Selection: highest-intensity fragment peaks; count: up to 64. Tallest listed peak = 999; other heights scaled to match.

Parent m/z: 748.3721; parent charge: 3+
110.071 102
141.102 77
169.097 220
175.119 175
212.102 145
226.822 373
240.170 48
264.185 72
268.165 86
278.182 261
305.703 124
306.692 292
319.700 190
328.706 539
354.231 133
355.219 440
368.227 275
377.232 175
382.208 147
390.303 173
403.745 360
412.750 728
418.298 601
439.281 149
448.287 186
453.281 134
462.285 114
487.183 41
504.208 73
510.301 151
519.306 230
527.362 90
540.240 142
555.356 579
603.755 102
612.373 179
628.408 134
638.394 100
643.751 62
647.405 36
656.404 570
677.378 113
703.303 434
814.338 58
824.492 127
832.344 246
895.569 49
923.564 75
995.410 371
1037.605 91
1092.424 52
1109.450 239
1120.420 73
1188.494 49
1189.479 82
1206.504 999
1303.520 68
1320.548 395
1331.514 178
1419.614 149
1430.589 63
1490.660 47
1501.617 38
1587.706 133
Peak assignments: 110.071 H immonium; 141.102 int(PA-CO); 169.097 int(PA); 175.119 y1; 212.102 int(NP); 268.165 int(PAV); 278.182 b2 2+; 319.700 b3-H2O 2+; 328.706 b3 2+; 368.227 b4-H2O 2+; 377.232 b4 2+; 382.208 int(PAVN); 390.303 a1; 403.745 b5-H2O 2+; 412.750 b5 2+; 418.298 b1; 453.281 b6-H2O 2+; 462.285 b6 2+; 504.208 int(PNYE); 510.301 b7-H2O 2+; 519.306 b7 2+; 527.362 a2; 540.240 y4; 555.356 b2; 603.755 y9 2+; 628.408 a3; 638.394 b3-H2O; 656.404 b3; 703.303 y5; 814.338 y6-H2O; 824.492 b5; 832.344 y6; 895.569 a6; 923.564 b6; 995.410 y7; 1037.605 b7; 1092.424 y8-NH3; 1109.450 y8; 1188.494 y9-H2O; 1189.479 y9-NH3; 1206.504 y9; 1303.520 y10-NH3; 1320.548 y10; 1419.614 y11; 1490.660 y12; 1587.706 y13
Plausible peptides:
  [+304.2071]-IHTPAVNPNYEYYSDR: 99%
Modified residues: a TMTpro tag on the N-terminus | Calculated mass: 2242.0979 Da | Precursor mass error: -1.5 ppm | Share of listed intensity explained: 80% | Cleavages seen: 13 of 15 | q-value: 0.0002 | From protein: Ig-like domain-containing protein (Bd0479, Q6MQI7)

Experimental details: Organism: Bdellovibrio bacteriovorus HD100. Sample conditions: strain: HD100 and K-12 MG1655; material: cell pellet; genotype: wild type; medium: Ca/HEPES buffer. The peptides come from proteins digested with trypsin. The experiment used Orbitrap Fusion Lumos as its mass spectrometer.